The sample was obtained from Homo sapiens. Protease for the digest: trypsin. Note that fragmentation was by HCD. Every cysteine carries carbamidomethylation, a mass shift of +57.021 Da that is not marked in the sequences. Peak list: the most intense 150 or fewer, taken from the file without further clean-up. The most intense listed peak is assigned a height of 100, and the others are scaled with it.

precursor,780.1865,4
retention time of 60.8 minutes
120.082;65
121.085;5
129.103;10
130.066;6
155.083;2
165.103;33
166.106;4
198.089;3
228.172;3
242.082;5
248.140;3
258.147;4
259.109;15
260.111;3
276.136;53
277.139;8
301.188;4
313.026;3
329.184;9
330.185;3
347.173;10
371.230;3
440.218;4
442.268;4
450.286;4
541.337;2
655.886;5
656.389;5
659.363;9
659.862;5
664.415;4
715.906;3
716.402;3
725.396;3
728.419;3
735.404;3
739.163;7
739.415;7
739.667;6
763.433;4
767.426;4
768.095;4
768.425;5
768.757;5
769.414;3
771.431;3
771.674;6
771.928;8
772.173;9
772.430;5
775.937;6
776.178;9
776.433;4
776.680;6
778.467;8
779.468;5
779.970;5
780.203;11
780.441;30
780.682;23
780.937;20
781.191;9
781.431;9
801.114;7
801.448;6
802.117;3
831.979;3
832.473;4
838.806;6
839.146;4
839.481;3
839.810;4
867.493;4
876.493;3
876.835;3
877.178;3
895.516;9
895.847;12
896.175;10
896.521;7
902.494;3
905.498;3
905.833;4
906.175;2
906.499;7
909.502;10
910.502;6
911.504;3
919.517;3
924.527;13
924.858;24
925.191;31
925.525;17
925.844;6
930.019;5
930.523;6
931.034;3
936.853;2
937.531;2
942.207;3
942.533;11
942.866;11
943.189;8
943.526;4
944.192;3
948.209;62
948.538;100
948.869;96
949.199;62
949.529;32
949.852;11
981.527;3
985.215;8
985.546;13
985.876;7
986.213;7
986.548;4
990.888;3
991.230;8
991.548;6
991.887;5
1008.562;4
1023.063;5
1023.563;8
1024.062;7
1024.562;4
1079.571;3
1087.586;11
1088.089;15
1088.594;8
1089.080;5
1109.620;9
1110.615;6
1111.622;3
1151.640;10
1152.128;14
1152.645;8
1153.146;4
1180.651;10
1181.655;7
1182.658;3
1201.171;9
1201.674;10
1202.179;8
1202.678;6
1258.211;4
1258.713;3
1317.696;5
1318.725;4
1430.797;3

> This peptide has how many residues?
Residue count: 27.

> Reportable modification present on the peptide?
No.

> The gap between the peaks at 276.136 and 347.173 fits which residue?
A difference of 71.037 is observed; it matches alanine (A), residue mass 71.037.

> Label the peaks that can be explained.
450.286 (y3+) | 664.415 (y5+) | 778.467 (y6+) | 909.502 (y7+) | 1008.562 (y8+) | 1109.620 (y9+) | 1180.651 (y10+) | 1317.696 (y11+) | 659.363 (y11++) | 1430.797 (y12+) | 715.906 (y12++) | 930.019 (y16++) | 1023.063 (y17++) | 1087.586 (y18++) | 725.396 (y18+++) | 1151.640 (y19++) | 768.095 (y19+++) | 1201.171 (y20++) | 801.114 (y20+++) | 838.806 (y21+++) | 876.493 (y22+++) | 895.516 (y23+++) | 924.527 (y24+++) | 948.209 (y25+++) | 990.888 (y26+++) | 276.136 (b2+) | 347.173 (b3+) | 129.103 (y1-H2O+) | 991.548 (y8-NH3+) | 771.431 (y13-NH3++) | 259.109 (b2-NH3+) | 248.140 (a2+) | 775.937 (precursor-NH3++++) | 228.172 (int(VK)) | 258.147 (int(KE)) | 329.184 (int(NTL)) | 371.230 (int(SGLI)) | 120.082 (Imm-F) | 121.085 (Imm-F iso1) | 260.111 (b2-NH3+ iso1) | 277.139 (b2+ iso1) | 330.185 (int(NTL) iso1) | 659.862 (y11++ iso1) | 716.402 (y12++ iso1) | 768.425 (y19+++ iso1) | 768.757 (y19+++ iso2) | 779.468 (y6+ iso1) | 801.448 (y20+++ iso1) | 839.146 (y21+++ iso1) | 839.481 (y21+++ iso2) | 839.810 (y21+++ iso3) | 876.835 (y22+++ iso1) | 895.847 (y23+++ iso1) | 896.175 (y23+++ iso2) | 910.502 (y7+ iso1) | 911.504 (y7+ iso2) | 924.858 (y24+++ iso1) | 925.191 (y24+++ iso2) | 925.525 (y24+++ iso3) | 930.523 (y16++ iso1) | 948.538 (y25+++ iso1) | 948.869 (y25+++ iso2) | 949.199 (y25+++ iso3) | 991.230 (y26+++ iso1) | 1023.563 (y17++ iso1) | 1024.062 (y17++ iso2) | 1024.562 (y17++ iso3) | 1088.089 (y18++ iso1) | 1088.594 (y18++ iso2) | 1110.615 (y9+ iso1) | 1111.622 (y9+ iso2) | 1181.655 (y10+ iso1) | 1182.658 (y10+ iso2) | 1201.674 (y20++ iso1) | 1202.179 (y20++ iso2) | 1202.678 (y20++ iso3)

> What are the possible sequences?
FQASGLIVKEWNSVKLHATVMNTLFRK
Confidence: 99%

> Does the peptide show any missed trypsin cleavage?
It contains 3, located after K9, K15 and R26.

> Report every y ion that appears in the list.
y3, y5, y6, y7, y8, y9, y10, y11, y12, y16, y17, y18, y19, y20, y21, y22, y23, y24, y25 and y26.